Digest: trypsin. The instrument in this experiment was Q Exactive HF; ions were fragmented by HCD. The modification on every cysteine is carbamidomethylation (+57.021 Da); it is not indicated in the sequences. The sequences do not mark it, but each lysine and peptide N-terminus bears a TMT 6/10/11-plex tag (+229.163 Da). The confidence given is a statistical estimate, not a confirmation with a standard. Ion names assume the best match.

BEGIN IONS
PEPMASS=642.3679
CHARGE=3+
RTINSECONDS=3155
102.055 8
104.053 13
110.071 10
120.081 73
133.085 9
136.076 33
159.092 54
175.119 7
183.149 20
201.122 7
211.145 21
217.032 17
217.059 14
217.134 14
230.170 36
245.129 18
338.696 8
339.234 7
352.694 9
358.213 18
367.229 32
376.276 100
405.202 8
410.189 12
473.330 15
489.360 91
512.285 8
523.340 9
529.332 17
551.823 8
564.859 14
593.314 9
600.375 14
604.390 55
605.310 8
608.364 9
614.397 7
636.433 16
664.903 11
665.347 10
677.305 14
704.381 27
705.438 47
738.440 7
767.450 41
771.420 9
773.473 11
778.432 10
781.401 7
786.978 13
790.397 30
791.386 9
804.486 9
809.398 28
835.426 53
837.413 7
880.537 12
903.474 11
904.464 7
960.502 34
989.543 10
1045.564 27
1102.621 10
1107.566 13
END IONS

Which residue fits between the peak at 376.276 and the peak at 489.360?
Gap: 113.084 | Match: leucine or isoleucine (L/I) | Residue mass: 113.084

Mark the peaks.
102.06: immonium E
104.05: immonium M
136.08: immonium Y
230.17: intact tag
376.28: y1
489.36: y2
604.39: y3
704.38: b4
767.45: y4
835.43: b5
880.54: y5
1045.56: b7

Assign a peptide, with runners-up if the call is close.
VM(ox)EVMPLIYDLK (99%)